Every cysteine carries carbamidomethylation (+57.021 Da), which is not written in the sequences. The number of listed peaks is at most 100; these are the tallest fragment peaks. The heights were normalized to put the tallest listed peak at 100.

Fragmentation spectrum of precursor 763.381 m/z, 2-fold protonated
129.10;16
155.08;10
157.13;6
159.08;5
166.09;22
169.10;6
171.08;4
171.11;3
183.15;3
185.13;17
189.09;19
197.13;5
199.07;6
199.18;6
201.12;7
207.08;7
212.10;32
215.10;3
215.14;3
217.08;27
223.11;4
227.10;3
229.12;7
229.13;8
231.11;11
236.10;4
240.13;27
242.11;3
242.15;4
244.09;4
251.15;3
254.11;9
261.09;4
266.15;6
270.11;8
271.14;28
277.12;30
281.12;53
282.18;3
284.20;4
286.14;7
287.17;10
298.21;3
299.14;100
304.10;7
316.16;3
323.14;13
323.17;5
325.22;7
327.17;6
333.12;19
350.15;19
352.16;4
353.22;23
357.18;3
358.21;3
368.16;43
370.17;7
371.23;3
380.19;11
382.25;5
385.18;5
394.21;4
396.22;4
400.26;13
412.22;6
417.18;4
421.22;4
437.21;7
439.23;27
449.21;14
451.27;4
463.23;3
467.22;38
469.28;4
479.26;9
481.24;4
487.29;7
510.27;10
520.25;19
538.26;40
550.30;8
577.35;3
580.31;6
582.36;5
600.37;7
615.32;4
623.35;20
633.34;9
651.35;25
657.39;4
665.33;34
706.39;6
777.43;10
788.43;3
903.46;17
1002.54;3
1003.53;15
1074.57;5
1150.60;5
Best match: TGKISIGMDVAASEF
Assignment confidence: 0.90
Molecular formula: C66H108N16O23S
Explained intensity: 12%
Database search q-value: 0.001
Marked peaks:
166.09: y1
159.08: b2
287.17: b3
400.26: b4
487.29: b5
600.37: b6
657.39: b7
788.43: b8
903.46: b9
1002.54: b10
277.12: y2-H2O
382.25: b4-H2O
469.28: b5-H2O
582.36: b6-H2O

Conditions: The sample comes from Caenorhabditis elegans. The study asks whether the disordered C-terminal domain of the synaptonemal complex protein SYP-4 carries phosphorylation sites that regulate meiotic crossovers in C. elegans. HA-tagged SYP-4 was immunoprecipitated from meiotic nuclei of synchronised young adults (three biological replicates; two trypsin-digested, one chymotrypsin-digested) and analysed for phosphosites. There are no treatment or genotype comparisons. Recorded for this sample: strain: syp-4::ha(ie29); gfp::cosa-1(meIs8); genotype: HA-tagged SYP-4, GFP-tagged COSA-1; material: meiotic nuclei from germline; time: young adult (48 hours after L1); medium: peptone-enriched nematode growth medium with E. coli OP50; treatment: bait: anti-HA antibody (SYP-4::HA); extract: anti-HA immunoprecipitation, in-gel digestion. The protease here was chymotrypsin.